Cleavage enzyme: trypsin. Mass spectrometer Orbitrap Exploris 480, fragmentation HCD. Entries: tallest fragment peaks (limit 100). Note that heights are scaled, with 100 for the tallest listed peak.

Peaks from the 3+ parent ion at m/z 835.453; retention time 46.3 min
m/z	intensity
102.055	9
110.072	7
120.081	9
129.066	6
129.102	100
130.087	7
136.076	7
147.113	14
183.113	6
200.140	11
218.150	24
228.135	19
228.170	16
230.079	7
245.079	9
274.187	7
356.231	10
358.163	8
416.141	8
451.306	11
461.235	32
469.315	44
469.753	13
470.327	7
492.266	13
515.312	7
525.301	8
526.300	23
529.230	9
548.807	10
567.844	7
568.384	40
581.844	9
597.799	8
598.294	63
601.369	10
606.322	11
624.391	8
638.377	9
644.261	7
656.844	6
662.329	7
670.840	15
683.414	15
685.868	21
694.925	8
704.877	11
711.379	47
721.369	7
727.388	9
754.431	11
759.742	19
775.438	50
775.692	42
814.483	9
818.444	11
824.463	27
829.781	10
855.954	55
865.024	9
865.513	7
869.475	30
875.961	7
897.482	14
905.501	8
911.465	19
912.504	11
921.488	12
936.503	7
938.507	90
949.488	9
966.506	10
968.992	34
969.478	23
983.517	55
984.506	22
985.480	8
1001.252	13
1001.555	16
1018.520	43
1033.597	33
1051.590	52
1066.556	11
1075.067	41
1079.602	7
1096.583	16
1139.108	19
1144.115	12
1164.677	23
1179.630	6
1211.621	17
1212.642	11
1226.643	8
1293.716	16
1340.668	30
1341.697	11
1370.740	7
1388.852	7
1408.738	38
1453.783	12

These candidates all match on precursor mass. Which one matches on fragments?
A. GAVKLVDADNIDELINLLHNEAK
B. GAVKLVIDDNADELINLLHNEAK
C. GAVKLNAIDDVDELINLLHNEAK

The answer is A, GAVKLVDADNIDELINLLHNEAK.

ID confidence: 99%
What each peak is: 102.055 = imm(E), 110.072 = imm(H), 129.066 = b2, 129.102 = y1-H2O, 130.087 = y1-NH3, 147.113 = y1, 200.140 = a3, 218.150 = y2, 228.135 = b3, 228.170 = internal-VK, 230.079 = internal-DN, 245.079 = internal-DE, 356.231 = b4, 358.163 = internal-IDE, 416.141 = internal-DADN, 451.306 = b5-H2O, 461.235 = y4, 469.315 = b5, 469.753 = y8 2+, 492.266 = b10 2+, 526.300 = y9 2+, 548.807 = b11 2+, 568.384 = b6, 597.799 = b12-NH3 2+, 598.294 = y5, 606.322 = b12 2+, 662.329 = b13-NH3 2+, 670.840 = b13 2+, 683.414 = b7, 704.877 = y12 2+, 711.379 = y6, 727.388 = b14 2+, 754.431 = b8, 759.742 = y20 3+, 818.444 = y14 2+, 824.463 = y7, 829.781 = prec-NH3 3+, 869.475 = b9, 875.961 = y15 2+, 897.482 = b17 2+, 911.465 = y16 2+, 921.488 = y8-NH3, 938.507 = y8, 966.506 = b10-NH3, 968.992 = y17 2+, 983.517 = b10, 1018.520 = y18 2+, 1033.597 = y9-H2O, 1051.590 = y9, 1066.556 = y19-NH3 2+, 1075.067 = y19 2+, 1096.583 = b11, 1139.108 = y20 2+, 1144.115 = b21 2+, 1164.677 = y10, 1179.630 = b22 2+, 1211.621 = b12, 1293.716 = y11, 1340.668 = b13, 1408.738 = y12